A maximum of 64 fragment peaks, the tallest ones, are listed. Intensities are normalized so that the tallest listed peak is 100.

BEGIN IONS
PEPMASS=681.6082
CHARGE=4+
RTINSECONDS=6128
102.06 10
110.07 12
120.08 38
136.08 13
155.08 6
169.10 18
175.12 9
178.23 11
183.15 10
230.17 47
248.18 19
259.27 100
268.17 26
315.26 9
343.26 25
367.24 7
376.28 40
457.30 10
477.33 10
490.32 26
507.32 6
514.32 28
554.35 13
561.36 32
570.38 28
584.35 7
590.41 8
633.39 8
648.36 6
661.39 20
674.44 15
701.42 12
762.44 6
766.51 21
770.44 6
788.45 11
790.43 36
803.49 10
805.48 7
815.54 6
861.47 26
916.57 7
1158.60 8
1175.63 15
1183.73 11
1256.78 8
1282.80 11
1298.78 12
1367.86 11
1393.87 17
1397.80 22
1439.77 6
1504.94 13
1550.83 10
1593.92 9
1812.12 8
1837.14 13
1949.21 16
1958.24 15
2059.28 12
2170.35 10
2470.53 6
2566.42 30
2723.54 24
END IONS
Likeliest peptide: [TMT6plex]-LNIPVISAGMDTVTESAM[Oxidation]AIAM[Oxidation]AR [60%]; alternatively [TMT6plex]-LNIPVISAGM[Oxidation]DTVTESAMAIAM[Oxidation]AR [30%]
These differ only in where the modification sits.
Organism: Bacillus subtilis
Assignments, assuming the first: [(102.06, "imm. E"), (175.12, "y1"), (230.17, "whole tag"), (315.26, "a1"), (343.26, "b1"), (457.30, "b2"), (570.38, "b3"), (584.35, "y6-CH4SO"), (648.36, "y6"), (766.51, "b5")]

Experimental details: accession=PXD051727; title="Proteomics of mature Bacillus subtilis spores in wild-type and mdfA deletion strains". Sample source (organism): Bacillus subtilis PY79. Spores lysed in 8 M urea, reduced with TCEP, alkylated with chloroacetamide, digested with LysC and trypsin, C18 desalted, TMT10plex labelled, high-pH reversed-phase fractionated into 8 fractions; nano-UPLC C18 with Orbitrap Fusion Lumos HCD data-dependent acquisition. Experimental condition: strain: PY79; material: mature spores; extract: high pH reversed-phase peptide fraction; fraction: 6. The peptides come from proteins digested with trypsin.